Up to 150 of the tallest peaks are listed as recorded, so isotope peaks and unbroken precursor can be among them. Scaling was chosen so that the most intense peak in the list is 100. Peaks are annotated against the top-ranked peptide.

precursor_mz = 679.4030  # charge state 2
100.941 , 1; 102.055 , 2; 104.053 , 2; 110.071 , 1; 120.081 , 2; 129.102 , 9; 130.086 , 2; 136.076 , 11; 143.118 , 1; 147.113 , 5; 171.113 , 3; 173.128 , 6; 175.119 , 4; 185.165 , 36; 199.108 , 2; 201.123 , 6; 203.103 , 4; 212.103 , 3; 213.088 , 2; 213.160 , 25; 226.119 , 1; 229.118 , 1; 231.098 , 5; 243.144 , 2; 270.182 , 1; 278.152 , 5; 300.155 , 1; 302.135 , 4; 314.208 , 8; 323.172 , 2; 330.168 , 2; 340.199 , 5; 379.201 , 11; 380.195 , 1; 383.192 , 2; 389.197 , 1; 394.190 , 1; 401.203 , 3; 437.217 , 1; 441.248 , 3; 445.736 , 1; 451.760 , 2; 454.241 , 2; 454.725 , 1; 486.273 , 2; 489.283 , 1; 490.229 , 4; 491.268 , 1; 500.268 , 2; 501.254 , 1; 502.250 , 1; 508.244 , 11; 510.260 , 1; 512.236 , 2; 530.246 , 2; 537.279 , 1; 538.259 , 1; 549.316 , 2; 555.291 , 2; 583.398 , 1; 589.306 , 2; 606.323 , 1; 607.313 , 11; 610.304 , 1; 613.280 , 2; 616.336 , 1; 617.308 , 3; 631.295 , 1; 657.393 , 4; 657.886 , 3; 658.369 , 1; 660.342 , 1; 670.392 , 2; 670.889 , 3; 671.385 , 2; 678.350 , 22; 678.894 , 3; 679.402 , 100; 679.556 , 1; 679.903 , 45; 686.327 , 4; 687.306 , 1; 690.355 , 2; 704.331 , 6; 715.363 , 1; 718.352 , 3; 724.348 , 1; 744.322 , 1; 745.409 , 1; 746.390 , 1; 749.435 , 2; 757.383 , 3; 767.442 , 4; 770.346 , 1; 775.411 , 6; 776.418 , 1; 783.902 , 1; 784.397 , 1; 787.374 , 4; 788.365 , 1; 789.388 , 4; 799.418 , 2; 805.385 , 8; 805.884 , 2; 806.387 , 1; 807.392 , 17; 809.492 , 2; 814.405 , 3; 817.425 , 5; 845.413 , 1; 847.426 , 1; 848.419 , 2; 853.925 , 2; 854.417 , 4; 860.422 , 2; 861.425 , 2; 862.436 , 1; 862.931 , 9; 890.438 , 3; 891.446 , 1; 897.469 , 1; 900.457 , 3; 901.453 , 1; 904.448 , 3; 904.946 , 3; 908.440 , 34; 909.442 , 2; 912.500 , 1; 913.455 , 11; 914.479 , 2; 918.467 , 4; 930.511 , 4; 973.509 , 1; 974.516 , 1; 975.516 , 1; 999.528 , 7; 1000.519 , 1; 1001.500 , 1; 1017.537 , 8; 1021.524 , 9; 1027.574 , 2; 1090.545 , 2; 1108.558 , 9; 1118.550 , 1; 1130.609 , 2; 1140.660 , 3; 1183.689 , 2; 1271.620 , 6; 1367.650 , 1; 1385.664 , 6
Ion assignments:
* 102.055 = imm(E)
* 120.081 = imm(F)
* 173.128 = a2
* 175.119 = y1
* 201.123 = b2
* 314.208 = b3
* 379.201 = y6-H2O²⁺
* 549.316 = y4
* 583.398 = b5
* 660.342 = y5-H2O
* 670.392 = prec-H2O²⁺
* 670.889 = prec-NH3²⁺
* 671.385 = prec-NH3²⁺ isotope
* 679.402 = prec²⁺
* 679.903 = prec²⁺ isotope
* 775.411 = y6
* 776.418 = y6 isotope
* 809.492 = b7
* 914.479 = y7-NH3
* 1027.574 = y8-NH3
* 1140.660 = y9-NH3
* 1183.689 = b10
Interpretation: TVLLRPELFNR
Certainty: fairly confident
Mods: none; Formula: C62H104N18O16; Mass error: +2.7 ppm; Cleavages seen: 5 of 10; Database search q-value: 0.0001; Residues the ladder does not order: T1-V2, L4-R5, P6-E7, L8-N10
Probably co-isolated: LVTPNKNYSITEAVETMK/3 at m/z 680.02, with y1 147.113, b2 213.160, y2 278.152, y4 508.244, y5 607.313, y6 678.350, b7 767.442, y7 807.392, y8 908.440, b8 930.511, b9 1017.537, y9 1021.524, y10 1108.558, y11 1271.620, y12 1385.664

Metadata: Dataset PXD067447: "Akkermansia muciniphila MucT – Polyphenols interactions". Sample species: Akkermansia muciniphila ATCC BAA-835. Recorded for this sample: strain: MucT (ATCC BAA-835); material: cells; medium: basal medium; treatment: vehicle control; time: 21 h. Peptides were produced with trypsin as the protease. Run on Orbitrap Exploris 480, fragmented with HCD.